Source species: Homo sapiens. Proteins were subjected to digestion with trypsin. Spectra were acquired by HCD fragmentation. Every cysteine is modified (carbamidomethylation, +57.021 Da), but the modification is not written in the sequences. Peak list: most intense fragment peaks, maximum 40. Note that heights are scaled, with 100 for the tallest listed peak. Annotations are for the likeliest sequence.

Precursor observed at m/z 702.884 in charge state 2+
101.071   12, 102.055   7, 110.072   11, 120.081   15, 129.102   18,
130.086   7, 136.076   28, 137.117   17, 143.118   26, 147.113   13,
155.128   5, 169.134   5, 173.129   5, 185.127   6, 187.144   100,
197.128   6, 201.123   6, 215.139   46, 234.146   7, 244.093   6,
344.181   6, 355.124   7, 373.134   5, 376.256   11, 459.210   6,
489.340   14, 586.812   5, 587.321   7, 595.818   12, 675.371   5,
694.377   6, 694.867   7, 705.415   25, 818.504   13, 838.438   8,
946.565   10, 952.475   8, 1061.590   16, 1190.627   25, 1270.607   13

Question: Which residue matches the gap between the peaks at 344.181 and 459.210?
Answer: Gap: 115.029 | Match: aspartate (D) | Residue mass: 115.027

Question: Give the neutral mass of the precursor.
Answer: (m/z − 1.00728) × 2 = 1403.753 Da.

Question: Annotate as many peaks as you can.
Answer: 147.113 y1 +K, 376.256 y3 +KT, 489.340 y4 +I, 705.415 y6 +SE, 818.504 y7 +L, 946.565 y8 +Q, 1061.590 y9 +D, 1190.627 y10 +E, 595.818 y10^2, 215.139 b2 +TL, 344.181 b3 +E, 459.210 b4 +D, 129.102 y1-H2O, 130.086 y1-NH3, 586.812 y10-H2O^2, 197.128 b2-H2O, 187.144 a2, 694.377 parent-NH3^2, 173.129 int LS-CO, 201.123 int LS, 244.093 int DQ, 355.124 int EDQ-H2O, 373.134 int EDQ, 101.071 imm(Q), 102.055 imm(E)

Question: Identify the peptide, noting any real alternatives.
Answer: TLEDQLSEIKTK
How sure: 0.99
Not ruled out: none found

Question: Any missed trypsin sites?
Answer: 1 skipped, after K10.

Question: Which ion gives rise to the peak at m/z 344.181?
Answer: m/z: 344.181 | Ion: b3 | Description: the first 3 residues (TLE), charge 1+